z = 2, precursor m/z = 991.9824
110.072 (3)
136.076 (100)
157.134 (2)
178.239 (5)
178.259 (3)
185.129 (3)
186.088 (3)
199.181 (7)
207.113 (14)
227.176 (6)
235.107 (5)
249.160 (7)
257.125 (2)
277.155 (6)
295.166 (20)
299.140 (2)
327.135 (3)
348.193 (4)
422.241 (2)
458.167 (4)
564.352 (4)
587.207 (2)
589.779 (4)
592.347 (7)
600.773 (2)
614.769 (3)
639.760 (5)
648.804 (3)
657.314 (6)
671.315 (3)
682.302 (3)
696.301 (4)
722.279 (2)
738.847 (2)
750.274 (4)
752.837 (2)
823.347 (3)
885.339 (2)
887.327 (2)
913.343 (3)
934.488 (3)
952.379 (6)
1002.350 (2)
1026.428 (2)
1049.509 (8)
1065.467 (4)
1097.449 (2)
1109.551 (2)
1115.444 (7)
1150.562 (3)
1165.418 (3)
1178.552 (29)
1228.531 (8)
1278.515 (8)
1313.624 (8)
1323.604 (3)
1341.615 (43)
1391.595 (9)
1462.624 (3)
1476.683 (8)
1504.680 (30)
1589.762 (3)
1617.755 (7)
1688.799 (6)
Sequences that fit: {"LIIDHPGGMDEYYLAYL": "near certain, 99%"}
Modifications: none | Formula: C93H135N19O27S | Error: +0.4 ppm | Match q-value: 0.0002 | Protein's organism: Moorella thermoacetica | Measured neutral mass: 1981.950 Da | Peptide ends: one end was not made by the enzyme | Stretches of unproven order: I3-H5, P6-M9, Y16-L17
Fragment ions: imm(H) 110.072; imm(Y) 136.076; int LA-CO 157.134; int LA 185.129; a2 199.181; int AY-CO 207.113; b2 227.176; int AY 235.107; y2-H2O 277.155; y2 295.166; int YY-CO 299.140; int YY 327.135; y3-H2O 348.193; a5 564.352; b11^2+ 589.779; b5 592.347; b12^2+ 671.315; b13^2+ 752.837; b9 934.488; b10 1049.509; a11 1150.562; b11 1178.552; a12 1313.624; b12-H2O 1323.604; b12 1341.615; a13 1476.683; b13 1504.680; a14 1589.762; b14 1617.755; b15 1688.799

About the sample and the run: Species of origin: Moorella thermoacetica ATCC 39073. Sample conditions: strain: ATCC 39073. The enzyme used for digestion was trypsin. Precursors were fragmented using HCD; instrument: Orbitrap Fusion Lumos.